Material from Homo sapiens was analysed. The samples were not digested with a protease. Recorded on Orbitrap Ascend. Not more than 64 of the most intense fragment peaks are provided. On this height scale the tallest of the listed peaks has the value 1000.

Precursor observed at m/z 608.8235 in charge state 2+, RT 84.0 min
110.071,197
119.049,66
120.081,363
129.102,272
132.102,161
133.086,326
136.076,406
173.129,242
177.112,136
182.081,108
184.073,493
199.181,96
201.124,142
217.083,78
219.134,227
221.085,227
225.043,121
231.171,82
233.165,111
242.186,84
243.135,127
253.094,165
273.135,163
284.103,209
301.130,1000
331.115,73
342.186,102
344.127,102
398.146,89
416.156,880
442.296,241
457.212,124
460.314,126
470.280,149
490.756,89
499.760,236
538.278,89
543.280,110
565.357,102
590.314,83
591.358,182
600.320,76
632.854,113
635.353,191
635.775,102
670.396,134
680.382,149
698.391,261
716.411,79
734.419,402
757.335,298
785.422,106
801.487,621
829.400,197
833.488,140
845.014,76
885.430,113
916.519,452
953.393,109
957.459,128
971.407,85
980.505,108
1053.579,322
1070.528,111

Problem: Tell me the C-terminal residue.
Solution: Leucine or isoleucine, symbol L/I.

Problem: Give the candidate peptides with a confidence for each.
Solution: YHDPMLKLSI, confident

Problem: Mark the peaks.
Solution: 110.071 imm(H), 132.102 y1, 136.076 imm(Y), 201.124 y2-H2O, 219.134 y2, 242.186 int LK, 253.094 int HD, 273.135 a2, 301.130 b2, 342.186 int PML, 344.127 int DPM, 398.146 b3-H2O, 416.156 b3, 457.212 int DPML, 460.314 y4, 470.280 int PMLK, 490.756 b8-H2O(2+), 499.760 b8(2+), 543.280 b9(2+), 670.396 int PMLKLS, 757.335 b6, 801.487 y7, 885.430 b7, 916.519 y8, 980.505 b8-H2O, 1053.579 y9

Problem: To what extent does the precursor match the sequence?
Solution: Calculated m/z 608.8234 implies an error of +0.2 ppm.

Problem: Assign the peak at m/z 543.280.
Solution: The annotation at m/z 543.280 is b9(2+), which stands for the first 9 residues (YHDPMLKLS), charge 2+.

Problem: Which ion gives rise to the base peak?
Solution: m/z 301.130 is identified as b2, representing the first 2 residues (YH), charge 1+.